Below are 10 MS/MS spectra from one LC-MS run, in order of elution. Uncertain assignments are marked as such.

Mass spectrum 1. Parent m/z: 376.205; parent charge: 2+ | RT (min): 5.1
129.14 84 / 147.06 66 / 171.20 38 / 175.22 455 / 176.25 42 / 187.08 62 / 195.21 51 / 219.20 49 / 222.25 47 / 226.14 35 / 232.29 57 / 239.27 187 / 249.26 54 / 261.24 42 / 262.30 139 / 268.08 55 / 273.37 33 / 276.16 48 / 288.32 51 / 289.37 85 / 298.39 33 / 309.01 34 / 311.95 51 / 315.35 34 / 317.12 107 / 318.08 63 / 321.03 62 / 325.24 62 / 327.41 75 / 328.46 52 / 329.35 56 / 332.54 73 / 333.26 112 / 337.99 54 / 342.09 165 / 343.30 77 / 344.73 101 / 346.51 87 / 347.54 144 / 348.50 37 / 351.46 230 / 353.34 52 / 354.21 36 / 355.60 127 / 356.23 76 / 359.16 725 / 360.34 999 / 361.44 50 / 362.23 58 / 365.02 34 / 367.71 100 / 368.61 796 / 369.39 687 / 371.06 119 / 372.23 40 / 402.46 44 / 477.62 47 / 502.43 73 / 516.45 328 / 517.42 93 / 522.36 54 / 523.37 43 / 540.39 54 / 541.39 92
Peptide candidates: no reliable match

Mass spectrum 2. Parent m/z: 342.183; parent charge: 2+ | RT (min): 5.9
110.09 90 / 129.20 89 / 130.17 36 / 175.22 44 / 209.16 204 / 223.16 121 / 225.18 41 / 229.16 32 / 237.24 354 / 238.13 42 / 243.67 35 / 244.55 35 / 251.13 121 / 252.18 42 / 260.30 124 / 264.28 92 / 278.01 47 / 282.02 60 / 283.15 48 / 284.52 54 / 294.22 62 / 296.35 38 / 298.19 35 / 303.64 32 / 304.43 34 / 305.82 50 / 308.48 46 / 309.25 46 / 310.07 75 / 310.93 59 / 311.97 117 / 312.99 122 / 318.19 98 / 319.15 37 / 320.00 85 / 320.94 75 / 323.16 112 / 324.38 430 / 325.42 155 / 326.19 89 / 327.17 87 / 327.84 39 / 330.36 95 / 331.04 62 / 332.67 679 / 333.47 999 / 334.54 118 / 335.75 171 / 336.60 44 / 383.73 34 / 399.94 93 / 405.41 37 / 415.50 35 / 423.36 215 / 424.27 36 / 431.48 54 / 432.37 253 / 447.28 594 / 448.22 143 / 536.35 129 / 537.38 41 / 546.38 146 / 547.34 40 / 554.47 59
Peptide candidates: no reliable match

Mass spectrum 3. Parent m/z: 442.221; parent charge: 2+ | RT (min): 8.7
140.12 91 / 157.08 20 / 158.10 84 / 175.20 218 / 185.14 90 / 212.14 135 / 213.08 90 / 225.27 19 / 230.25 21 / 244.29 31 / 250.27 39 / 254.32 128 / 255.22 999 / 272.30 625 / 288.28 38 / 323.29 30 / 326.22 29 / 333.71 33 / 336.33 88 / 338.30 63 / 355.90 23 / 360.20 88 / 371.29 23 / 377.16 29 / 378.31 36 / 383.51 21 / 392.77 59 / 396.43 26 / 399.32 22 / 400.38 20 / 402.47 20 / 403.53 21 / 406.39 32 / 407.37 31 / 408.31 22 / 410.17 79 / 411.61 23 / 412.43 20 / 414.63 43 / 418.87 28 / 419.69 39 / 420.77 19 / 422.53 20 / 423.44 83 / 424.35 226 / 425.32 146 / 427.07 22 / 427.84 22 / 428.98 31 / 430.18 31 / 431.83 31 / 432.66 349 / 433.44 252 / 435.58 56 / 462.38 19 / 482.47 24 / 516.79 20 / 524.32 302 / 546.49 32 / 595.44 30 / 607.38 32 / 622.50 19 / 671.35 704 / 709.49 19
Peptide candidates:
- VIM[+15.9949]GEYR (0.70)
Interpreted peaks: 158.10 = y_1-NH3, 175.20 = y_1, 185.14 = a_2, 336.33 = y_5^2, 338.30 = y_2, 360.20 = b_3, 392.77 = y_6^2, 399.32 = b_4-H2O, 524.32 = y_4, 671.35 = y_5

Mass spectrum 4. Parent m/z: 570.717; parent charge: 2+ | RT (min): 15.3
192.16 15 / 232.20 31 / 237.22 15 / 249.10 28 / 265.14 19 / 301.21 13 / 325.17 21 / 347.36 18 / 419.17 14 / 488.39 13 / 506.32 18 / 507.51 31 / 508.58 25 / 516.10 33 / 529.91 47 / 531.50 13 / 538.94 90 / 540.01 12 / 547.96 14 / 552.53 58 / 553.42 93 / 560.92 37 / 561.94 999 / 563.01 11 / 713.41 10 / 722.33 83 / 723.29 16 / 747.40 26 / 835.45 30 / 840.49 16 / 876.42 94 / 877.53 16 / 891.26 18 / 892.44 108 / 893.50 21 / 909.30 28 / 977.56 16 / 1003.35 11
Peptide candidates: unidentified

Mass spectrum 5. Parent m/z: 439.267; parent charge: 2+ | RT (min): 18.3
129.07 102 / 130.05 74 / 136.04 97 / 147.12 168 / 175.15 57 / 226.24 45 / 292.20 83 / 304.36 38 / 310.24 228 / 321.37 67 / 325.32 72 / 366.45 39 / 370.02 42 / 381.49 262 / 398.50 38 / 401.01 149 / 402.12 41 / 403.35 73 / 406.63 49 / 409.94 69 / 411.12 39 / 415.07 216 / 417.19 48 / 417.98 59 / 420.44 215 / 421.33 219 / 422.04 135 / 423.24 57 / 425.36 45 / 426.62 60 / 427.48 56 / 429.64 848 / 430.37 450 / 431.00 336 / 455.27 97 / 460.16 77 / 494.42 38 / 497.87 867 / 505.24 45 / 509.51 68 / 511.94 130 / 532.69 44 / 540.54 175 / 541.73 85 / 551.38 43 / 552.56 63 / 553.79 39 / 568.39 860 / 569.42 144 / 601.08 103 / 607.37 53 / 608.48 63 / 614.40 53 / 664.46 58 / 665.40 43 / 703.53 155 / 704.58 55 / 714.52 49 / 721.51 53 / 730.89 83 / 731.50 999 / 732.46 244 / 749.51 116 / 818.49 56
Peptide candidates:
- RIGAGLYK (0.95)
Interpreted peaks: 129.07 = a_1 or y_1-H2O, 136.04 = Imm-Y, 147.12 = y_1, 292.20 = y_2-H2O, 310.24 = y_2 or b_3-NH3, 423.24 = y_3, 430.37 = p-H2O^2, 455.27 = b_5, 568.39 = b_6, 569.42 = b_6 M+1, 608.48 = y_6, 714.52 = b_7-NH3, 721.51 = y_7, 731.50 = b_7, 732.46 = b_7 M+1

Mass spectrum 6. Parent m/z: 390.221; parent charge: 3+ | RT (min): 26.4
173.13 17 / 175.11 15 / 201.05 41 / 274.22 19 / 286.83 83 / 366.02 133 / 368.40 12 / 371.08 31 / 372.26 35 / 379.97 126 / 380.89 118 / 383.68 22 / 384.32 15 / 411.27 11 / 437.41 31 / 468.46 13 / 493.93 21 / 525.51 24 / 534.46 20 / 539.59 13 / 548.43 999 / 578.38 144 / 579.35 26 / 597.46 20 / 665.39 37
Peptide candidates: no reliable match

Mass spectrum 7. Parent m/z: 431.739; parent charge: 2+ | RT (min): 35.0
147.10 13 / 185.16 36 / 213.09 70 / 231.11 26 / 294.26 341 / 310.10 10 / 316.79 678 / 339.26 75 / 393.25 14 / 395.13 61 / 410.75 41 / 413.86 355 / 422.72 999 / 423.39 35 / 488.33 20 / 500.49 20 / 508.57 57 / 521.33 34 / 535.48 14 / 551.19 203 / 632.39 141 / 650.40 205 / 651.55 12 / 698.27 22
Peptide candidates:
- ETPLQFK (0.95)
Interpreted peaks: 147.10 = y_1, 213.09 = b_2-H2O, 231.11 = b_2, 294.26 = y_2, 316.79 = y_5^2, 422.72 = p-H2O^2, 551.19 = b_5-H2O, 632.39 = y_5, 698.27 = b_6-H2O

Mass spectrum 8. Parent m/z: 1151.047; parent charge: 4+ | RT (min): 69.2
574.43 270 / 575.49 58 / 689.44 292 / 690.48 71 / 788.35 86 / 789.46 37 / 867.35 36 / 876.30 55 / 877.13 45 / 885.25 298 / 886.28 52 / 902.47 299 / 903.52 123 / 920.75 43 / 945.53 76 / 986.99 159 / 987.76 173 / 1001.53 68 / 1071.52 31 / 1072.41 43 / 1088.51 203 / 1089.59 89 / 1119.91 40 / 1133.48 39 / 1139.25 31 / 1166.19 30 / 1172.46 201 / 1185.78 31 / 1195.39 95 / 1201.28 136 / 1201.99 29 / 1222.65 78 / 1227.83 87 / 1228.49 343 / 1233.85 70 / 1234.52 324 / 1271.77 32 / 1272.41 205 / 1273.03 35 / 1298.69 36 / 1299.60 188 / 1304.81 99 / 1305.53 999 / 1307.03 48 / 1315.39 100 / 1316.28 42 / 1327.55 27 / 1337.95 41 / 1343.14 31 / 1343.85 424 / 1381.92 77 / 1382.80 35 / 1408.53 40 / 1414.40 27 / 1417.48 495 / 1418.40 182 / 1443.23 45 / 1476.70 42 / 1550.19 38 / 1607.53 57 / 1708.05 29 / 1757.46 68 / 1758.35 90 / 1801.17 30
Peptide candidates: no confident match

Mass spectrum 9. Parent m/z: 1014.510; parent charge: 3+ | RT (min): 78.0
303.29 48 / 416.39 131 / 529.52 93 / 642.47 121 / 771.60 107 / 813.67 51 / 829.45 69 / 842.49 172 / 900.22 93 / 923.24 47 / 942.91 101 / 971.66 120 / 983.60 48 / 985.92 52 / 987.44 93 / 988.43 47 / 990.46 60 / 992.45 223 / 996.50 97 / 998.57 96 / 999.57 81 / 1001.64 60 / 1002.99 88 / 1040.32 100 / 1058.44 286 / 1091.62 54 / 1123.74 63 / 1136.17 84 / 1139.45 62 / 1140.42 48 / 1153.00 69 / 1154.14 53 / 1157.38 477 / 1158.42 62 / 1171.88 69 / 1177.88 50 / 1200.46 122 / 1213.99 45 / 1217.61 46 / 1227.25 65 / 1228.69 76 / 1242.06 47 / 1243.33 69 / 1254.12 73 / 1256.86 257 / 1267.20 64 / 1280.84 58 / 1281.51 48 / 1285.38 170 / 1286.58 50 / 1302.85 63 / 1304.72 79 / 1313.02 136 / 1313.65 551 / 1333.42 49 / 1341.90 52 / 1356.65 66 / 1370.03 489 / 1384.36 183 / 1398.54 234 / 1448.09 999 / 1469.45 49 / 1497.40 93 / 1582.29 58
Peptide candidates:
- AYNMQEYSAVGAVIEEDLSEAELIIGVK (0.99)
Interpreted peaks: 303.29 = y_3, 416.39 = y_4, 529.52 = y_5, 642.47 = y_6, 771.60 = y_7, 829.45 = y_15^2, 842.49 = y_8, 900.22 = b_7, 942.91 = y_18^2, 971.66 = y_9, 987.44 = b_8, 988.43 = b_8 M+1, 992.45 = b_18^2 or y_19^2, 1040.32 = b_9-H2O, 1058.44 = b_9, 1091.62 = b_20-H2O^2, 1136.17 = b_21^2, 1139.45 = b_10-H2O, 1153.00 = y_22^2, 1157.38 = b_10, 1158.42 = b_10 M+1, 1200.46 = b_22^2, 1217.61 = y_23^2, 1256.86 = b_23^2, 1281.51 = y_24^2, 1285.38 = b_12, 1304.72 = b_24-H2O^2, 1313.65 = b_24^2, 1356.65 = a_13, 1370.03 = b_25^2, 1384.36 = b_13, 1398.54 = b_26^2 or y_13-NH3, 1448.09 = b_27^2

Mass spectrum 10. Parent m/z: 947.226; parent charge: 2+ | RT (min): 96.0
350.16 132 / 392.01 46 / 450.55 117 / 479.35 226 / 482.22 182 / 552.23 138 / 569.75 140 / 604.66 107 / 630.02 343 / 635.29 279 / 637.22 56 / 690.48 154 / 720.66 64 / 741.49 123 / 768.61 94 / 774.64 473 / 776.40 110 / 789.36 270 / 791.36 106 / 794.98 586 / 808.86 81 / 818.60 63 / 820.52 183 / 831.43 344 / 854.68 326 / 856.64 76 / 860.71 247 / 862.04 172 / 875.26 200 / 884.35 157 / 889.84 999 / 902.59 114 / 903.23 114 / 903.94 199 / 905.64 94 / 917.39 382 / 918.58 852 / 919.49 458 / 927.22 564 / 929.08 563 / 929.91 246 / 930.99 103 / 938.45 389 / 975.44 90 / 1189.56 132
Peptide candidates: no peptide assigned

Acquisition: The sample material stems from Magallana gigas. Proteolysis was carried out with trypsin. How were the ions fragmented? By CID. Fragment masses are of low resolution, good to about 0.5 m/z.